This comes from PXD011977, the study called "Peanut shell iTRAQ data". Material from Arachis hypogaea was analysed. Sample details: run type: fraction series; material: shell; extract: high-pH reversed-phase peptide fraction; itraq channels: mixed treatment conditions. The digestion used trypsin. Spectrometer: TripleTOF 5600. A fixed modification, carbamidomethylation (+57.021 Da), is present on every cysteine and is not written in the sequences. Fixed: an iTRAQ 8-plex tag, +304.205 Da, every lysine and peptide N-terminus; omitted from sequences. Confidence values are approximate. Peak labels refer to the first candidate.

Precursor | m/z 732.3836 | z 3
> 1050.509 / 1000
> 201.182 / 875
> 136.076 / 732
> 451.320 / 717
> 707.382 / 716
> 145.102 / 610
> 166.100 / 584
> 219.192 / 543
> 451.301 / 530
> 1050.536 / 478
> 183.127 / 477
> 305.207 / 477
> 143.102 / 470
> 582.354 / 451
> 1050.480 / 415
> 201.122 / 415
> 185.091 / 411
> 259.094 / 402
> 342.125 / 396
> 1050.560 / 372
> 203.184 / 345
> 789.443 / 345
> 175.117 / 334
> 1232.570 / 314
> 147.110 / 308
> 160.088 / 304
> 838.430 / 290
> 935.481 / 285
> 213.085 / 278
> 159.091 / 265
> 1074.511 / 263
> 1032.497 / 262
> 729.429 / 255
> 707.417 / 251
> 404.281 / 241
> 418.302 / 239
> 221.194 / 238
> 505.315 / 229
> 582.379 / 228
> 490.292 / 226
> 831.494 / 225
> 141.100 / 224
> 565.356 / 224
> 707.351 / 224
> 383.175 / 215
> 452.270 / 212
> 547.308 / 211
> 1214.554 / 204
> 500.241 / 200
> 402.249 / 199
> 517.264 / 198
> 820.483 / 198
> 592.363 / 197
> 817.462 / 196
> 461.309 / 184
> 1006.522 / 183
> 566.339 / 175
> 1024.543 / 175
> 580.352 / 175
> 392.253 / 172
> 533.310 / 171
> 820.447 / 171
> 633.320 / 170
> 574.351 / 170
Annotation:
  451.320 y1
  574.351 b3-H2O
  582.354 y2
  592.363 b3
  707.382 b4
  729.429 y3
  820.483 b5
  935.481 b6
  1032.497 b7-H2O
  1050.536 b7
Peptide call: SLSDIDDLTTTFMK
P(correct): 99%
Theoretical neutral mass: 2194.1653 Da
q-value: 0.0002
Residues the ladder does not order: S1-S3, L8-T11